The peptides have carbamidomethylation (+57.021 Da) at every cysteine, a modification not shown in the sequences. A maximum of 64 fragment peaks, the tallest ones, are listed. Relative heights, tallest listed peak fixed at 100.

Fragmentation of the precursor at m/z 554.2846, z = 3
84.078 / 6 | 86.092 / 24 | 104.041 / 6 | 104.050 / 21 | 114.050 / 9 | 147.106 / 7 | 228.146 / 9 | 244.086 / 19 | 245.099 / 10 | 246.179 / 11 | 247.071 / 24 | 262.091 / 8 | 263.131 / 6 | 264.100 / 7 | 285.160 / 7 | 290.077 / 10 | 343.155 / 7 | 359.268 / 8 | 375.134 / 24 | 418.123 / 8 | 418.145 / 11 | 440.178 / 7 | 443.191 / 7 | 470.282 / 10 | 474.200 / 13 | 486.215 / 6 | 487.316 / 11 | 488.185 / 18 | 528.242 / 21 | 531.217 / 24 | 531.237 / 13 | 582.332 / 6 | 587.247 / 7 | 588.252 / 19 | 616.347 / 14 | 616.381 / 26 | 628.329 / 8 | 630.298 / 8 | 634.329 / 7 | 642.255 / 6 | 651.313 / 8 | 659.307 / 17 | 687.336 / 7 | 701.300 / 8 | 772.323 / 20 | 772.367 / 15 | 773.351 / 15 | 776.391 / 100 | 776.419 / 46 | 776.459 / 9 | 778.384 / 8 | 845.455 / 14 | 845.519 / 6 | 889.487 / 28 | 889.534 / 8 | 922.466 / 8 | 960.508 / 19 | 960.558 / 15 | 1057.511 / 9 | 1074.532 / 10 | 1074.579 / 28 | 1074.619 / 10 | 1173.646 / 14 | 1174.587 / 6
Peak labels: 776.391 y6 | 1074.579 y9 | 889.487 y7 | 616.381 y5 | 375.134 int. MDQ | 104.050 Imm-M | 772.323 b7 | 960.508 y8 | 488.185 b4 | 1173.646 y10 | 418.145 int. CEQ | 487.316 y4 | 246.179 y2 | 245.099 b2 | 701.300 b6 | 359.268 y3 | 285.160 int. VNA | 587.247 b5
Top hit: (ac)-AMDQVNALCEQLVK - highly likely, 90%
Mods: acetylation on the N-terminus
Formula: C69H117N19O24S2
Monoisotopic mass: 1659.7960 Da
Error: +21.6 ppm
Intensity explained: 41%
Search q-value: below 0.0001
Residues the ladder does not order: A1-M2, D3-Q4, V13-K14

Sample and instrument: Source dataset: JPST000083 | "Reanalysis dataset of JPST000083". Origin (species): Homo sapiens. Recorded for this sample: strain: 414C2 induced pluripotent stem cell line; material: cells. The proteins were cleaved with trypsin. The measurements were made on TripleTOF 5600.